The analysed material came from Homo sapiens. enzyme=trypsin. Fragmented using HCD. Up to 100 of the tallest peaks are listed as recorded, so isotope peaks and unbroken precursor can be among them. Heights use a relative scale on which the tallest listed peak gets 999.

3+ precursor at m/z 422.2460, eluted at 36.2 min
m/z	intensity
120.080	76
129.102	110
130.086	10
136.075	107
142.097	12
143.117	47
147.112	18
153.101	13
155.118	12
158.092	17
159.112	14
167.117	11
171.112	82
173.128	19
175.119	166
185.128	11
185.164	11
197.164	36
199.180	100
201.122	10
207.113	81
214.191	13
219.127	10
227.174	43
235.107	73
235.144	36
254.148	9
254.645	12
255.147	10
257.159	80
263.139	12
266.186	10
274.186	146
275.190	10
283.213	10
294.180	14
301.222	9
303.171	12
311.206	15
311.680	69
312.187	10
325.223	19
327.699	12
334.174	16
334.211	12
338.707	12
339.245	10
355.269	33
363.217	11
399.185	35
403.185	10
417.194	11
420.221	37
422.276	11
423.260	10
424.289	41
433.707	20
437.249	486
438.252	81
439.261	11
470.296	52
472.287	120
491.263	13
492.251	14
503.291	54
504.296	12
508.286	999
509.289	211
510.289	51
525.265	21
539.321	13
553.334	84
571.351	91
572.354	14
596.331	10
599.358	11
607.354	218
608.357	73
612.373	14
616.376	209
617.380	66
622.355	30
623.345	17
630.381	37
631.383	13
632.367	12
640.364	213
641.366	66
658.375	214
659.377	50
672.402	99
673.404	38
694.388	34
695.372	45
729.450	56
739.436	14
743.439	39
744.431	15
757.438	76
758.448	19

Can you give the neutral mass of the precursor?
By the relation M = (m/z − 1.00728) × 3, M is 1263.716 Da.

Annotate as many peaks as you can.
175.12 [y1 +R]; 274.19 [y2 +V]; 437.25 [y3 +Y]; 219.13 [y3^2]; 508.29 [y4 +A]; 254.65 [y4^2]; 607.35 [y5 +V]; 694.39 [y6 +S]; 355.27 [b3 +KIL]; 470.30 [b4 +D]; 658.38 [b6 +TS]; 757.44 [b7 +V]; 158.09 [y1-17]; 257.16 [y2-17]; 420.22 [y3-17]; 491.26 [y4-17]; 553.33 [b5-18]; 640.36 [b6-18]; 739.44 [b7-18]; 214.19 [a2]; 630.38 [a6]; 729.45 [a7]; 143.12 [VA-28 internal]; 171.11 [VA internal]; 199.18 [IL-28 internal]; 207.11 [AY-28 internal]; 227.17 [IL internal]; 235.11 [AY internal]; 235.14 [YV-28 internal]; 263.14 [YV internal]; 334.17 [VAY internal]; 417.19 [LDTS internal]; 136.08 [imm Y]; 275.19 [y2 isotope]; 438.25 [y3 isotope]; 509.29 [y4 isotope]; 510.29 [y4 2nd isotope]; 608.36 [y5 isotope]; 631.38 [a6 isotope]; 641.37 [b6-18 isotope]; 659.38 [b6 isotope]; 758.45 [b7 isotope]

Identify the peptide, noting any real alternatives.
1) KILDTSVAYVR (prob. 99%)

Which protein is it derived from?
Kinesin-like protein KIF1B (KIF1B, O60333), residues 1463 to 1473.

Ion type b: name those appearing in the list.
b3, b4, b6 and b7.